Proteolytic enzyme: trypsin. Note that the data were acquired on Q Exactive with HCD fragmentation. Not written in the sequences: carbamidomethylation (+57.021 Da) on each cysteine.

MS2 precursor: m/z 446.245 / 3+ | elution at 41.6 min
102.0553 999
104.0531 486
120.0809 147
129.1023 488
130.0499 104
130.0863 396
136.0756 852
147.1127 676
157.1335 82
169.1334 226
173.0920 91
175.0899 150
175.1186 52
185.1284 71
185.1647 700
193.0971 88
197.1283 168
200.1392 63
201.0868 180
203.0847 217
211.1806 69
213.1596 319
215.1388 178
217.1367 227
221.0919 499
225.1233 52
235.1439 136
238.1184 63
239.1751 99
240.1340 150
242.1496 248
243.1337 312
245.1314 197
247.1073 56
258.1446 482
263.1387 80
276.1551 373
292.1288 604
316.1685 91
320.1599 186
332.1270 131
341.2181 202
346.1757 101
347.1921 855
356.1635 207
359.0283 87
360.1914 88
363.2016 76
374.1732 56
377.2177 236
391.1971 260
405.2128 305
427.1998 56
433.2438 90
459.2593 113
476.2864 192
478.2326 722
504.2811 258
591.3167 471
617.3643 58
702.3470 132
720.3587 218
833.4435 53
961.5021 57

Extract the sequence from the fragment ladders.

Precursor neutral mass is 1335.713 Da (m/z 446.245, charge state 3+).

y series, C-terminal end first, starting from the mass of water plus a proton (19.018):
y1 147.1127: +128.0949 = K
y2 276.1551: +129.0424 = E
y3 347.1921: +71.0370 = A
y4 478.2326: +131.0405 = M
y5 591.3167: +113.0841 = L/I
y6 720.3587: +129.0420 = E
y7 833.4435: +113.0848 = L/I
y? 961.5021: +128.0586 = a gap that may be Q, or A + G (this step gives no order)
Gap between the last y ion and the whole peptide (MH+): 375.22 = an open gap

Starting from a proton (1.007), the b series reads from the N-terminus:
b2 213.1596: +212.1523 = a gap that may be L/I + V (this step gives no order)
b4 433.2438: +220.0842 = a gap that may be G + Y (this step gives no order)
b5 504.2811: +71.0373 = A
b6 617.3643: +113.0832 = L/I

b 213.1596 plus y 961.5021 differs from the neutral mass plus two protons by 163.07 = Y
b 433.2438 plus y 961.5021 differs from the neutral mass plus two protons by 57.02 = G

Putting the steps together: [212.1523]YGALELMAEK. This is not a full sequence. Each L may be isoleucine.

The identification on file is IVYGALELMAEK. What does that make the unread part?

IV accounts for the 212.1523 gap (calc. 212.152).
Whole peptide: calculated 1335.711 Da, measured 1335.713.

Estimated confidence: confident, 99%
Matched peaks: 102.0553 = immonium E, 104.0531 = immonium M, 129.1023 = y1-H2O, 130.0863 = y1-NH3, 136.0756 = immonium Y, 147.1127 = y1, 157.1335 = AL-CO internal, 173.0920 = AE-CO internal, 175.0899 = MA-CO internal, 185.1284 = AL internal, 185.1647 = a2, 193.0971 = YG-CO internal, 201.0868 = AE internal, 203.0847 = MA internal, 213.1596 = b2, 215.1388 = LE-CO internal, 217.1367 = LM-CO internal, 221.0919 = YG internal, 225.1233 = LE-H2O internal, 235.1439 = VY-CO internal, 242.1496 = GAL internal, 243.1337 = LE internal, 245.1314 = LM internal, 258.1446 = y2-H2O, 263.1387 = VY internal, 276.1551 = y2, 292.1288 = YGA internal, 316.1685 = LMA internal, 320.1599 = VYG internal, 332.1270 = MAE internal, 347.1921 = y3, 356.1635 = ELM-H2O internal, 374.1732 = ELM internal, 391.1971 = VYGA internal, 405.2128 = YGAL internal, 433.2438 = b4, 476.2864 = a5, 478.2326 = y4, 504.2811 = b5, 591.3167 = y5, 617.3643 = b6, 702.3470 = y6-H2O, 720.3587 = y6, 833.4435 = y7, 961.5021 = y9